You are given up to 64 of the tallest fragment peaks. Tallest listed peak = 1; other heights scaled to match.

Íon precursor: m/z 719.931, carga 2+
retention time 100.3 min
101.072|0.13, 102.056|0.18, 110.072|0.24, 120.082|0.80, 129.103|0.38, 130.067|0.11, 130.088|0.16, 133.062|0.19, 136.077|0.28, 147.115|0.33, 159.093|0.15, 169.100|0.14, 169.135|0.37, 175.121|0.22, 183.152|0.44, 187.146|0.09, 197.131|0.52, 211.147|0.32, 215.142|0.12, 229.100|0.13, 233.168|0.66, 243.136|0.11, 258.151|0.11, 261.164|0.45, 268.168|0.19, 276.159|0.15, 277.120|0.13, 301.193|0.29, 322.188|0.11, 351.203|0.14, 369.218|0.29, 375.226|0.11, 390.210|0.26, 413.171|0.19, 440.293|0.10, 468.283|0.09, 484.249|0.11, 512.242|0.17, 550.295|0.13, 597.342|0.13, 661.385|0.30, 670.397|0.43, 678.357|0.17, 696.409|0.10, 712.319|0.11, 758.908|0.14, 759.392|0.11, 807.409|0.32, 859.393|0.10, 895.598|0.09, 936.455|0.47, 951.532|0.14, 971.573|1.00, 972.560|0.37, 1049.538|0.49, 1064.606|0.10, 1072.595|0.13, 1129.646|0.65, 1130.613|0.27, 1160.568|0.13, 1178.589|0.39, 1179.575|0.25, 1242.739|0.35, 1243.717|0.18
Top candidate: VPLGTPLC[Carbamidomethyl]IIVEK - 99%
Modifications: carbamidomethylation on C8 | Calculated mass: 1437.8265 Da | Bond coverage: 9 of 12 | Protein: Dihydrolipoyllysine-residue acetyltransferase component of pyruvate dehydrogenase complex, mitochondrial (DLAT, P10515) | Specificity: one end was not made by the enzyme | Order not shown by the fragments: P6-I9
Assigned peaks:
y8	971.573
y10	1129.646
b2	197.131
y12 2+	670.397
y1-H2O	129.103
a2	169.135
y11	1242.739
y1	147.115
y12-H2O 2+	661.385
internal-PLGT	369.218
internal-PLG	268.168
E immonium	102.056
y1-NH3	130.088
y2	276.159
b9	951.532
y9	1072.595
y3	375.226
y2-H2O	258.151
a5	440.293
b10	1064.606
b5	468.283

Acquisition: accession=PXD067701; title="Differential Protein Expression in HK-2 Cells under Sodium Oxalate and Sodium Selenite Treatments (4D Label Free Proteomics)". Taxonomy: Homo sapiens. The sample: strain: HK-2; material: cells; treatment: sodium oxalate. Protease for the digest: trypsin. Acquired on Q Exactive with HCD.